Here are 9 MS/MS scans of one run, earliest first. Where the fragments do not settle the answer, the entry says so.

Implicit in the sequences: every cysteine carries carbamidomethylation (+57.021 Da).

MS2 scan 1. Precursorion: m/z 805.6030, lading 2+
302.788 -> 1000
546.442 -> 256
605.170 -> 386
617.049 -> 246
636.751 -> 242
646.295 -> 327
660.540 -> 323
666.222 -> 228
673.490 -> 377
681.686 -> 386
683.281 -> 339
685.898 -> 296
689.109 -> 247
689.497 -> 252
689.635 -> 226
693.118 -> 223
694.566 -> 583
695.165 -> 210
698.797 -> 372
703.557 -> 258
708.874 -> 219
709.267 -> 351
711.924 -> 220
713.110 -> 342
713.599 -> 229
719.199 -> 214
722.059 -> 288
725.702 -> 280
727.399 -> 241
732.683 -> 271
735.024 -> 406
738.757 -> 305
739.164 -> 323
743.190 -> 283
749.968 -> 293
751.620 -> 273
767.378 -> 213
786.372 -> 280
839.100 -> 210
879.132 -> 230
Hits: not identified

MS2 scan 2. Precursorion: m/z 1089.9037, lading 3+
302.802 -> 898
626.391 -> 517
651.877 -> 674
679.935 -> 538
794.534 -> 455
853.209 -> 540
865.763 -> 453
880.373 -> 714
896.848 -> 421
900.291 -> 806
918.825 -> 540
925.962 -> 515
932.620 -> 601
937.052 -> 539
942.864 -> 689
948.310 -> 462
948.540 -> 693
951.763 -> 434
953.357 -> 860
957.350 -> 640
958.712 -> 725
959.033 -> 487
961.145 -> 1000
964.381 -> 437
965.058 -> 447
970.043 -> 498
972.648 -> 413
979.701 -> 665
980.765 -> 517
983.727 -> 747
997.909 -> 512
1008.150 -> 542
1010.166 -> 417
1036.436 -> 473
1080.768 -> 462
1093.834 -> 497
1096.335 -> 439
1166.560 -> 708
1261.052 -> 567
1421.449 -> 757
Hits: none found

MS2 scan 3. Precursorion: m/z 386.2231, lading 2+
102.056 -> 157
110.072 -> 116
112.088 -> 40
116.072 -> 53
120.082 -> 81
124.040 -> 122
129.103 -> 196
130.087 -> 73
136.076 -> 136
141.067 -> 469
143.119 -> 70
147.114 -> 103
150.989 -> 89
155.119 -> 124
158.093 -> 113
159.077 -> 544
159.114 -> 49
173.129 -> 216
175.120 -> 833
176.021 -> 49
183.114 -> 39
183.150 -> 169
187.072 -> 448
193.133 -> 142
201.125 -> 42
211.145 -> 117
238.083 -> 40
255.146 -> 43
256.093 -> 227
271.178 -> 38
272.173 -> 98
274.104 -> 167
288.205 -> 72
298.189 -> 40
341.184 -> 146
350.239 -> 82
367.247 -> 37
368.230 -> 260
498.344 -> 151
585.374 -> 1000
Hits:
- GESIPIR 55%
Identified fragments: 102.056 imm(E), 112.088 imm(R-NH3), 158.093 y1-NH3, 159.077 a2, 173.129 int(SI-CO), 175.120 y1, 183.114 int(SI-H2O), 183.150 int(IP-CO), 187.072 b2, 201.125 int(SI), 211.145 int(IP), 256.093 b3-H2O, 271.178 y2-NH3, 274.104 b3, 288.205 y2, 367.247 y3-H2O, 368.230 y3-NH3, 498.344 y4, 585.374 y5

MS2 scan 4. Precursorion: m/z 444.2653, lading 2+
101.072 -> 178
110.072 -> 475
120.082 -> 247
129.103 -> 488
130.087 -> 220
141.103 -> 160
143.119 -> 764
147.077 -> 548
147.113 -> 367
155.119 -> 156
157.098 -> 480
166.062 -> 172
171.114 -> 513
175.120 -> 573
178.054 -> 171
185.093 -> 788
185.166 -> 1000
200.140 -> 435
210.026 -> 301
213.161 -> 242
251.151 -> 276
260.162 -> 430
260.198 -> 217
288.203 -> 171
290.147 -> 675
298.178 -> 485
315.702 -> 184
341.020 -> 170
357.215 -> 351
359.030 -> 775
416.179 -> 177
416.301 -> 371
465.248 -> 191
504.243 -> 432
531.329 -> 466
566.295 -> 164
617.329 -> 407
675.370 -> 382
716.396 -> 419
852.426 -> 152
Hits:
- VINSVDIK 50%
Identified fragments: 129.103 y1-H2O, 130.087 y1-NH3, 147.113 y1, 185.166 a2, 213.161 b2, 260.198 y2, 357.215 y3-H2O, 675.370 y6

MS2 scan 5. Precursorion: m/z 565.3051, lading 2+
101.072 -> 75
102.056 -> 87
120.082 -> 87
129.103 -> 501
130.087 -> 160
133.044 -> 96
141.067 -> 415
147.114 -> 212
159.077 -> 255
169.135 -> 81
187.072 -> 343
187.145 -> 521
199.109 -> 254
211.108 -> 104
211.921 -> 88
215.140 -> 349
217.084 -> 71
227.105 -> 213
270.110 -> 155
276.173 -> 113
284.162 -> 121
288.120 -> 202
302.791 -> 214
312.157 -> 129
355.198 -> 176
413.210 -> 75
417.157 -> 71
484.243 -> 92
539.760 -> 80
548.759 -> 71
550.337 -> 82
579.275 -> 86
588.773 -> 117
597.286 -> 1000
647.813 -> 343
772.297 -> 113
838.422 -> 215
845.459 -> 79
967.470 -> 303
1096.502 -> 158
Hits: no reliable match

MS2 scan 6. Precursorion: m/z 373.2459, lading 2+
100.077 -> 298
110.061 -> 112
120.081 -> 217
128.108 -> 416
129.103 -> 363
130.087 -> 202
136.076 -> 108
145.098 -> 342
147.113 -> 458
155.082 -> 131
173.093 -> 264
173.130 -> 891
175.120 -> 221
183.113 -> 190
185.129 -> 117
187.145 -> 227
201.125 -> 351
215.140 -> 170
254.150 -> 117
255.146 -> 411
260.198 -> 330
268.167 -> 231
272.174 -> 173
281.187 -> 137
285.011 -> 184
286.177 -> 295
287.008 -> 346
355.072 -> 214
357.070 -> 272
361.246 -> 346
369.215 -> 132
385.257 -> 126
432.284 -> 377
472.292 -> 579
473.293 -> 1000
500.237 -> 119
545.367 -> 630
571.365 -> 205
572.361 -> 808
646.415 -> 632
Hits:
- VTLATLK 98%
Modified residues: none | Calculated mass: 744.4745 Da | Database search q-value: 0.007
Identified fragments: 129.103 y1-H2O, 130.087 y1-NH3, 147.113 y1, 173.130 a2, 183.113 b2-H2O, 201.125 b2, 260.198 y2, 268.167 int(TLA-H2O), 286.177 int(TLA), 361.246 y3, 432.284 y4, 545.367 y5, 646.415 y6

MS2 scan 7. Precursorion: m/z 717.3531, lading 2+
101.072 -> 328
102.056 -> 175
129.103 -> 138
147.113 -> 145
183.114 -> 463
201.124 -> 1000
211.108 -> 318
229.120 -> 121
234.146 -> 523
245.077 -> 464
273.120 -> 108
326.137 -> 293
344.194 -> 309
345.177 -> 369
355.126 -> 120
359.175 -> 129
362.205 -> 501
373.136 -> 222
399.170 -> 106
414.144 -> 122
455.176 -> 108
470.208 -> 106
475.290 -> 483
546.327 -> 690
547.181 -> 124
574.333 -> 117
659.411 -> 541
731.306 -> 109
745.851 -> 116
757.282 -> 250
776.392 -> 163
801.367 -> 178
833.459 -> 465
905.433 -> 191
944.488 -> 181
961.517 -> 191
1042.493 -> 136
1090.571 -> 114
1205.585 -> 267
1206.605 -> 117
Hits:
- EVDEQM[+15.9949]LAIQNK 90%
Modified residues: oxidation on M6 | Calculated mass: 1432.6868 Da | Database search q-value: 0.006
Identified fragments: 101.072 imm(Q), 102.056 a1, 129.103 y1-H2O, 147.113 y1, 201.124 a2, 211.108 b2-H2O, 229.120 b2, 326.137 b3-H2O, 355.126 int(DEQ-H2O), 373.136 int(DEQ), 455.176 b4-H2O, 833.459 y7, 944.488 y8-NH3, 961.517 y8, 1090.571 y9, 1205.585 y10
Further peaks fit a co-eluting peptide: SGQCVQAFETHESDVNSVR, 3+, precursor 717.33. Ions: 273.120 b3, 574.333 y5, 776.392 y7, 905.433 y8, 1042.493 y9

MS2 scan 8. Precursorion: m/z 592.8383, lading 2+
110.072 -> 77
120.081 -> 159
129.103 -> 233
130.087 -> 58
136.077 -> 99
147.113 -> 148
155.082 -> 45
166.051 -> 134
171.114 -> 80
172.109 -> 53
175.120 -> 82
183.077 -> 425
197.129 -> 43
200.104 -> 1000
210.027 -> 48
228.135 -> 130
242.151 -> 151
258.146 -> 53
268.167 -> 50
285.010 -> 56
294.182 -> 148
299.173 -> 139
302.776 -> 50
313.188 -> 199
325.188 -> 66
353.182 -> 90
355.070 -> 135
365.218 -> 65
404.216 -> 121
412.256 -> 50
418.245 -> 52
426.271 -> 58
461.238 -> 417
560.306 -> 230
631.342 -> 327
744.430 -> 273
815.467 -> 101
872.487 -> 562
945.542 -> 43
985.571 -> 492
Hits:
- QALILQGAENK 65%
Identified fragments: 129.103 y1-H2O, 130.087 y1-NH3, 147.113 y1, 172.109 a2, 183.077 b2-NH3, 200.104 b2, 242.151 int(LQ), 299.173 int(LQG), 313.188 b3, 412.256 int(ILQG), 426.271 b4, 461.238 y4, 872.487 y8, 985.571 y9

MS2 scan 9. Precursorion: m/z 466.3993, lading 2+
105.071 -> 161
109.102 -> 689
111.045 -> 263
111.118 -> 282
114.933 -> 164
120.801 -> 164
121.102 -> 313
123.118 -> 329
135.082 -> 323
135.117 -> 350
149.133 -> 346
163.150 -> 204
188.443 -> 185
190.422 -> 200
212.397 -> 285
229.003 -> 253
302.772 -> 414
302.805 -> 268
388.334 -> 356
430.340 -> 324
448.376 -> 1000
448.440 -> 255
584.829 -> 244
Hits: no peptide assigned

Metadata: Species listed for the study: Mus musculus and Rattus norvegicus. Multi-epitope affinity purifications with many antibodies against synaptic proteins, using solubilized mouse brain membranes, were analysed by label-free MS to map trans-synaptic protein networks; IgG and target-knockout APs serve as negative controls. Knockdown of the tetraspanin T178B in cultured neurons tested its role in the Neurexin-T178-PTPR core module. Brain or neuron membrane fractions solubilized in CL-91, affinity-purified, run briefly on SDS-PAGE, lanes cut in two sections, in-gel trypsin digest; nanoLC C18, acetic acid/acetonitrile gradient, Orbitrap Elite (CID top10) or Q Exactive HF-X (HCD top25), positive mode. The sample was digested using trypsin. Method used for fragmentation: HCD.